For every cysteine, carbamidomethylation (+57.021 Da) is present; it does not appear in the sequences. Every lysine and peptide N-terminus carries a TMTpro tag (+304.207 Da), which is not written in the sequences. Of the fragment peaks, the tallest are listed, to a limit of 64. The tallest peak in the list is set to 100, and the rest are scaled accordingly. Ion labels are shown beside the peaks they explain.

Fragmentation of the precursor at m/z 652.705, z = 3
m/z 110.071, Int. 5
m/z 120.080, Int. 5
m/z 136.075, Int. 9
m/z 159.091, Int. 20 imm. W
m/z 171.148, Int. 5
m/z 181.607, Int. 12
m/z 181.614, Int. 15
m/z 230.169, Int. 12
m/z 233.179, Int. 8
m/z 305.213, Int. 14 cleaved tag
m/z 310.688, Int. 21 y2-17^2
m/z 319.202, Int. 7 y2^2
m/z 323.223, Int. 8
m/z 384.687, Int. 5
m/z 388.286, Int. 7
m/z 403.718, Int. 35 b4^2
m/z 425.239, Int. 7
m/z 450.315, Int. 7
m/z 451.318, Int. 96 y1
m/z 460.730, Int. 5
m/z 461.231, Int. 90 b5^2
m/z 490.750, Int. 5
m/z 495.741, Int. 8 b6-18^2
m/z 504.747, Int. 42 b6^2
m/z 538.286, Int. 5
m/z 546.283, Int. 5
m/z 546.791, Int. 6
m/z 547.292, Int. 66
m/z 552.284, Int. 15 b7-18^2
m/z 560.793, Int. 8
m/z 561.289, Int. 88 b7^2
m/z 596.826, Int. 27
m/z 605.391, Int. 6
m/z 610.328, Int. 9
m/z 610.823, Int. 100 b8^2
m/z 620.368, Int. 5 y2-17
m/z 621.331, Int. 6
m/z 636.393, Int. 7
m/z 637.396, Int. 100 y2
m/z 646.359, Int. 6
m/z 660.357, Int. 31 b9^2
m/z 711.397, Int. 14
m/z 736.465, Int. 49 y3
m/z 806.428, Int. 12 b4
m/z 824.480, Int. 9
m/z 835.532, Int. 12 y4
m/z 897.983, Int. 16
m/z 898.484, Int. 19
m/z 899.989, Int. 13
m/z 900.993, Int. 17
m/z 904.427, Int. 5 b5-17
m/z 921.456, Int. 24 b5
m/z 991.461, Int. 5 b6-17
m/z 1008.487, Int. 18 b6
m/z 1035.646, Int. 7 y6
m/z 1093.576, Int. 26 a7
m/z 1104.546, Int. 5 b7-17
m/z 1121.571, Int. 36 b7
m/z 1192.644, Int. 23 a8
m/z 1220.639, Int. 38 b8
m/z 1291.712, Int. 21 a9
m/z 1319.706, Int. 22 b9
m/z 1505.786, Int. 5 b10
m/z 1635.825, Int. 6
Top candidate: RTEDDSLVVWK, probability 0.99
Molecular formula: C75[13C]14H144N18[15N]4O26
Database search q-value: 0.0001
Organism: Homo sapiens
Residues the ladder does not order: R1-D4

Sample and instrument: Origin (species): Homo sapiens. Sample details: material: Merkel cell carcinoma cells. The protease used was trypsin. The instrument was Orbitrap Eclipse, and the fragmentation method was HCD.